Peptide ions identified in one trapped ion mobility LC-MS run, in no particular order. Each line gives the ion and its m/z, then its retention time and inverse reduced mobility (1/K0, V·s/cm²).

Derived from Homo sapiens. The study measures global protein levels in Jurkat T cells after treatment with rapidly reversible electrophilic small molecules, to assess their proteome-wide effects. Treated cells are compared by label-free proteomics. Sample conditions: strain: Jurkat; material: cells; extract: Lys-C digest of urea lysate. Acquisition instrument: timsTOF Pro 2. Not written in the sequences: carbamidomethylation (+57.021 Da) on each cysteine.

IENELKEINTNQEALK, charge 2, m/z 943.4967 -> 1/K0 1.123, RT 27.2 min
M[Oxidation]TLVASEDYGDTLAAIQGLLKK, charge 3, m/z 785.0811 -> 1/K0 1.017, RT 46.4 min
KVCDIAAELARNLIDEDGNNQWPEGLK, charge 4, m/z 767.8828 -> 1/K0 0.940, RT 45.1 min
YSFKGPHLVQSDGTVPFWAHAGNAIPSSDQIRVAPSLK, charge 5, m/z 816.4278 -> 1/K0 1.051, RT 37.3 min
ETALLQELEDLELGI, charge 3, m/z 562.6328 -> 1/K0 0.870, RT 32.2 min
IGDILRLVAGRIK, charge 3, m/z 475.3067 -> 1/K0 0.754, RT 37.7 min
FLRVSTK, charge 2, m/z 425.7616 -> 1/K0 0.769, RT 19.2 min
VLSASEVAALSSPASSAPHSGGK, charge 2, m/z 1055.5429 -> 1/K0 1.246, RT 29.8 min
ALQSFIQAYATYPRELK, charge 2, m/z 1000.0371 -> 1/K0 1.227, RT 39.1 min
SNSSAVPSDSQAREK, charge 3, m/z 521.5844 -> 1/K0 0.752, RT 13.7 min
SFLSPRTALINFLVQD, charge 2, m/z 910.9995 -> 1/K0 1.108, RT 49.7 min
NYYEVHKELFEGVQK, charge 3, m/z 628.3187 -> 1/K0 0.863, RT 27.9 min
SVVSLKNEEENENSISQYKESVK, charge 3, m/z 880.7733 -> 1/K0 1.008, RT 26.3 min
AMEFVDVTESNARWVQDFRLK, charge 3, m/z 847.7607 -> 1/K0 1.039, RT 41.5 min
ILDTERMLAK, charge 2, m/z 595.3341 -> 1/K0 0.913, RT 26.5 min
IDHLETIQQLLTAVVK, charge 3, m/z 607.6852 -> 1/K0 0.844, RT 49.2 min
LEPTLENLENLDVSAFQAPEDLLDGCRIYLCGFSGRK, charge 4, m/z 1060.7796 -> 1/K0 1.169, RT 50.7 min
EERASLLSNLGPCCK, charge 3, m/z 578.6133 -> 1/K0 0.818, RT 29.5 min
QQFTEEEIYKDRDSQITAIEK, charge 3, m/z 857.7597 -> 1/K0 0.975, RT 29.1 min
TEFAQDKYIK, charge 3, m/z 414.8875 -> 1/K0 0.724, RT 22.6 min
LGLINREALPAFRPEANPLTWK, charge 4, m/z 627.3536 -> 1/K0 0.907, RT 40.1 min
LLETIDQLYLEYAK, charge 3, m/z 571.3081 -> 1/K0 0.816, RT 46.4 min
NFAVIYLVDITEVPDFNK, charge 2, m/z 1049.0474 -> 1/K0 1.261, RT 52.6 min
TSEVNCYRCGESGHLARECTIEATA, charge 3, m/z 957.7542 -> 1/K0 1.036, RT 23.4 min
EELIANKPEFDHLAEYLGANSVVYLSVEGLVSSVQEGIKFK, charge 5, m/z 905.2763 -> 1/K0 1.089, RT 56.6 min
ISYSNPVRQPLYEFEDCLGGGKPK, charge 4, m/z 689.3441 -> 1/K0 0.888, RT 35.8 min
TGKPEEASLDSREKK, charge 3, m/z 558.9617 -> 1/K0 0.827, RT 13.0 min
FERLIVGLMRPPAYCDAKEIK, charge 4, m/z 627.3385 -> 1/K0 0.924, RT 34.0 min
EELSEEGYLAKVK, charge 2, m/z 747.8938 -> 1/K0 1.025, RT 27.7 min
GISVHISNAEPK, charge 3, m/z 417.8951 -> 1/K0 0.739, RT 23.3 min
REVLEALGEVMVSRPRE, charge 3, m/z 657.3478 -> 1/K0 0.960, RT 34.8 min
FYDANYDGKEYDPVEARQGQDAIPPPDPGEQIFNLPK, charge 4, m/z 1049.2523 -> 1/K0 0.920, RT 38.7 min
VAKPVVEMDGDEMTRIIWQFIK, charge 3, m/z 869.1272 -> 1/K0 1.049, RT 50.8 min
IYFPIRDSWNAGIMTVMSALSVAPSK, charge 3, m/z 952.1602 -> 1/K0 0.984, RT 54.8 min
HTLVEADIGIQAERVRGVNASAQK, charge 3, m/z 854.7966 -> 1/K0 1.048, RT 28.0 min
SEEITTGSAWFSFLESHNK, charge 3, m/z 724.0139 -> 1/K0 0.937, RT 42.6 min
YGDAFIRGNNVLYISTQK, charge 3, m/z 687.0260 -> 1/K0 0.871, RT 34.5 min
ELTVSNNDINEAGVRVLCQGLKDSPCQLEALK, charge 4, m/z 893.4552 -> 1/K0 1.038, RT 40.0 min